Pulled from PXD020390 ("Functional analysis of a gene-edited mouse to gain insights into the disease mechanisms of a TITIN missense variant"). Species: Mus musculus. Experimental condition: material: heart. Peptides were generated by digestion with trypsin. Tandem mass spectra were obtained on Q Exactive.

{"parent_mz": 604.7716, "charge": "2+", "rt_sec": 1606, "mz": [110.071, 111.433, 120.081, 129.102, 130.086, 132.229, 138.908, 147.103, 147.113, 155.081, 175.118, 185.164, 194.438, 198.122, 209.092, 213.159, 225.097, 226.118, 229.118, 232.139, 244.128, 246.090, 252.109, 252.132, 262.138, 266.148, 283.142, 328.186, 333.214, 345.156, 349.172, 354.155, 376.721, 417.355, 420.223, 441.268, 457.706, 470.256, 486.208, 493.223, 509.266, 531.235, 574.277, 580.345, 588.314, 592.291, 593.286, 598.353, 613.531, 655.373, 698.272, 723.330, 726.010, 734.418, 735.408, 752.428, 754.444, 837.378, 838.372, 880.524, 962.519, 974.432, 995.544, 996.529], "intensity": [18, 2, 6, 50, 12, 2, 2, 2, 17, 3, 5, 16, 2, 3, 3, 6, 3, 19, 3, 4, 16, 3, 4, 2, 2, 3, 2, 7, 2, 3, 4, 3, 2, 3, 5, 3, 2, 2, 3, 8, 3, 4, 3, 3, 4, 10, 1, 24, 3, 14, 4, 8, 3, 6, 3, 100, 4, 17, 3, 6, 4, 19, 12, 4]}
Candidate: FSHNMVGSSDK
Conf.: confident
Next best: none
Chemical formula: C50H77N15O18S
Calculated monoisotopic mass: 1207.5292 Da
Precursor mass error: -0.4 ppm
Explained intensity: 39%
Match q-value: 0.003
Protein: Myosin-binding protein C, cardiac-type (Mybpc3, O70468)
Protein positions: 1136-1146
Neutral mass: 1207.529 Da
Cleavage: one end was not made by the enzyme
Fragment ions: 110.07 Imm-H; 120.08 Imm-F; 129.10 y1-H2O; 130.09 y1-NH3; 147.11 y1; 244.13 y2-H2O; 262.14 y2; 345.16 int. NMV; 349.17 y3; 354.16 b3-H2O; 486.21 b4; 493.22 y5; 531.24 y10^2; 574.28 y6-H2O; 592.29 y6; 723.33 y7; 837.38 y8; 974.43 y9